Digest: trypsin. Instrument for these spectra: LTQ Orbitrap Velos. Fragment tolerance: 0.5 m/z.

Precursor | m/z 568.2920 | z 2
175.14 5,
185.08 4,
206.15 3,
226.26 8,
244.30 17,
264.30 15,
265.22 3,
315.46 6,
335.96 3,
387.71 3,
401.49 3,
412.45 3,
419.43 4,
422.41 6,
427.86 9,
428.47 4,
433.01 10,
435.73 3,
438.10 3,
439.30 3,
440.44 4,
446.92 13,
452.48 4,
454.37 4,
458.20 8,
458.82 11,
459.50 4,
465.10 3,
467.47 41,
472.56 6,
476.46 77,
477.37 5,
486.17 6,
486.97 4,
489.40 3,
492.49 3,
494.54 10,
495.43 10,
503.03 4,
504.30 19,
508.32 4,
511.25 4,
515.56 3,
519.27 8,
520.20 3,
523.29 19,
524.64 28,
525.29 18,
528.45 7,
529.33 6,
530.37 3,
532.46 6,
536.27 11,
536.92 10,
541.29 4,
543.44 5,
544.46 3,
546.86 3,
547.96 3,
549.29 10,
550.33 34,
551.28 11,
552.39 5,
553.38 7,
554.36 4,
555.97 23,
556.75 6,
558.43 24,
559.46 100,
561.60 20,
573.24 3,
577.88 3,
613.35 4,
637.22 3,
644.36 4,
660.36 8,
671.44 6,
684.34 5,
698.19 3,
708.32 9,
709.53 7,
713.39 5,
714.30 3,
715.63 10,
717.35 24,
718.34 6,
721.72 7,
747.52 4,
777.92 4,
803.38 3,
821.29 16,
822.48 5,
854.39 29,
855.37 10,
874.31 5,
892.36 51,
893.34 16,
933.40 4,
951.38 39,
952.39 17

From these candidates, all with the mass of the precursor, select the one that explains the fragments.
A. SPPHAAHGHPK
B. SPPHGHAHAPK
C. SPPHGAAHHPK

B; SPPHGHAHAPK. Tally of matched b and y ions: 15 for A, 19 for B and 14 for C.

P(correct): 0.99
Fragment assignments:
| m/z | ion |
|---|---|
| 185.08 | b2 |
| 427.86 | y8^2 |
| 446.92 | b9^2 |
| 458.20 | b5-H2O |
| 476.46 | y9^2 |
| 523.29 | y5 |
| 559.46 | parent-H2O^2 |
| 660.36 | y6 |
| 684.34 | b7 |
| 717.35 | y7 |
| 718.34 | y7+i |
| 803.38 | b8-H2O |
| 821.29 | b8 |
| 822.48 | b8+i |
| 854.39 | y8 |
| 855.37 | y8+i |
| 874.31 | b9-H2O |
| 892.36 | b9 |
| 893.34 | b9+i |
| 951.38 | y9 |
| 952.39 | y9+i |